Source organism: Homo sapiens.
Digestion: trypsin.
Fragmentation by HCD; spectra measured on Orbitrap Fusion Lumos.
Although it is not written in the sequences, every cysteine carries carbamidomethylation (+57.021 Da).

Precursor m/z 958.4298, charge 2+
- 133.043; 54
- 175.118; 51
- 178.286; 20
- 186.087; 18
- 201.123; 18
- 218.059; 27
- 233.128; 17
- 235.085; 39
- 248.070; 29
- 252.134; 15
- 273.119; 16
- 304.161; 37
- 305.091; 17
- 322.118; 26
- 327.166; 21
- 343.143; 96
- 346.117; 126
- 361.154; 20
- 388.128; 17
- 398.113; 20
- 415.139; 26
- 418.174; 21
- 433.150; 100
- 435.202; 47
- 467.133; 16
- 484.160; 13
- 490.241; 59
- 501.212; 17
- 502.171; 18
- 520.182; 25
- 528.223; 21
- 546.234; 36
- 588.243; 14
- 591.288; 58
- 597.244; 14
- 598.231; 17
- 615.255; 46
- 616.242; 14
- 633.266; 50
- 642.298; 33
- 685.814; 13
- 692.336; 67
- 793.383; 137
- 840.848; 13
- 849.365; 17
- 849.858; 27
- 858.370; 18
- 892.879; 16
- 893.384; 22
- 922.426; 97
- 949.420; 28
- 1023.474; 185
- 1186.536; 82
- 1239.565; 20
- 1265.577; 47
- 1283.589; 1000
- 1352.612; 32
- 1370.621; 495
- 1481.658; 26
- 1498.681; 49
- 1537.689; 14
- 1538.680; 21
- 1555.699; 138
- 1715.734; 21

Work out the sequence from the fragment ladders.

With a charge of 2+, the precursor at m/z 958.4298 amounts to 1914.845 Da as a neutral molecule.

Series: y; read from: C-terminus; start: water plus a proton (19.018):
y1 175.118: +156.100 = R
y2 304.161: +129.043 = E
y3 490.241: +186.080 = W
y4 591.288: +101.047 = T
y5 692.336: +101.048 = T
y6 793.383: +101.047 = T
y7 922.426: +129.043 = E
y8 1023.474: +101.048 = T
y9 1186.536: +163.062 = Y
y10 1283.589: +97.053 = P
y11 1370.621: +87.032 = S
y12 1498.681: +128.060 = Q
y13 1555.699: +57.018 = G
y14 1715.734: +160.035 = C(+57.02)
MH+ minus the last y ion: 200.12 = a gap (could be L/I + S, or T + V, in either order)

b series, N-terminal end first, starting from the mass of a proton (1.007):
b2 201.123: +200.116 = a gap (could be L/I + S, or T + V, in either order)
b3 361.154: +160.031 = C(+57.02)
b4 418.174: +57.020 = G
b5 546.234: +128.060 = Q
b6 633.266: +87.032 = S
b8 893.384: +260.118 = a gap (could be L/I + M(+15.99), or P + Y, in either order)

Result: [gap 200.116]CGQSPYTETTTWER, incomplete where a mass is shown.

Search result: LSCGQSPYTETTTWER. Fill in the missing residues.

200.116: LS, 200.116 by calculation
Whole peptide: calculated 1914.842 Da, measured 1914.845.

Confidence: near certain, 99%
Annotated peaks: 133.043 = imm. C(cam) | 175.118 = y1 | 186.087 = internal GQ | 201.123 = b2 | 218.059 = internal CG | 248.070 = internal SC | 273.119 = internal GQS | 304.161 = y2 | 305.091 = internal SCG | 343.143 = b3-H2O | 346.117 = internal CGQ | 361.154 = b3 | 418.174 = b4 | 433.150 = internal SCGQ | 490.241 = y3 | 528.223 = b5-H2O | 546.234 = b5 | 591.288 = y4 | 615.255 = b6-H2O | 616.242 = b6-NH3 | 633.266 = b6 | 642.298 = y10 2+ | 685.814 = y11 2+ | 692.336 = y5 | 793.383 = y6 | 849.365 = y14-H2O 2+ | 849.858 = y14-NH3 2+ | 858.370 = y14 2+ | 892.879 = y15-H2O 2+ | 893.384 = b8 | 922.426 = y7 | 949.420 = prec-H2O 2+ | 1023.474 = y8 | 1186.536 = y9 | 1265.577 = y10-H2O | 1283.589 = y10 | 1352.612 = y11-H2O | 1370.621 = y11 | 1481.658 = y12-NH3 | 1498.681 = y12 | 1537.689 = y13-H2O | 1538.680 = y13-NH3 | 1555.699 = y13 | 1715.734 = y14